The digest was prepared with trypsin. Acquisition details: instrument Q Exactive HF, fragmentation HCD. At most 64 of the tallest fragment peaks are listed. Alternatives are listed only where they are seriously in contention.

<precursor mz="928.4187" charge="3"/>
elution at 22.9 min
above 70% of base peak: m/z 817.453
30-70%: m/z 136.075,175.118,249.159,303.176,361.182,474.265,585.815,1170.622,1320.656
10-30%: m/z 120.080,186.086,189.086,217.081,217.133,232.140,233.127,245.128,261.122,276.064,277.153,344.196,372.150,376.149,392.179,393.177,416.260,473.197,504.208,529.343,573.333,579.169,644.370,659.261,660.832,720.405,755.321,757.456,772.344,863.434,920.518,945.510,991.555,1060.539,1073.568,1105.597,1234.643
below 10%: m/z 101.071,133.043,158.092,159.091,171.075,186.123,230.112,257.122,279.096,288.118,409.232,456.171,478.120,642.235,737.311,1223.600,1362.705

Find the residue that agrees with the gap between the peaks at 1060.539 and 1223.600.
The gap amounts to 163.061; the matching residue is tyrosine (Y) at residue mass 163.063.

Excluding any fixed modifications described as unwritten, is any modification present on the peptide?
Yes, the peptide is modified: carbamidomethylation on C13.

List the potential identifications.
TDANAADLLTSDC(cam)DPYDQPFVIGER
Probability: 99%
Other possibilities: none found

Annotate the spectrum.
imm. Q at 101.071, imm. F at 120.080, imm. C(cam) at 133.043, imm. Y at 136.075, y1-NH3 at 158.092, y1 at 175.118, int(AN) at 186.086, a2 at 189.086, b2 at 217.081, int(PF-CO) at 217.133, int(PY-CO) at 233.127, int(PF) at 245.128, int(ANA) at 257.122, int(PY) at 261.122, int(DC(cam)) at 276.064, int(YD) at 279.096, b3 at 288.118, int(PFV) at 344.196, y3 at 361.182, int(DANA) at 372.150, int(DPY) at 376.149, y7(2+) at 409.232, b5-NH3 at 456.171, b5 at 473.197, y4 at 474.265, int(SDC(cam)D) at 478.120, int(PYDQ) at 504.208, y5 at 573.333, b7-NH3 at 642.235, b7 at 659.261, y11(2+) at 660.832, y6 at 720.405, b8-NH3 at 755.321, b8 at 772.344, y7 at 817.453, y8 at 945.510, y9 at 1060.539, y10 at 1223.600, y11 at 1320.656

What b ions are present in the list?
b2, b3, b5, b7 and b8.

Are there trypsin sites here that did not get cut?
No missed sites.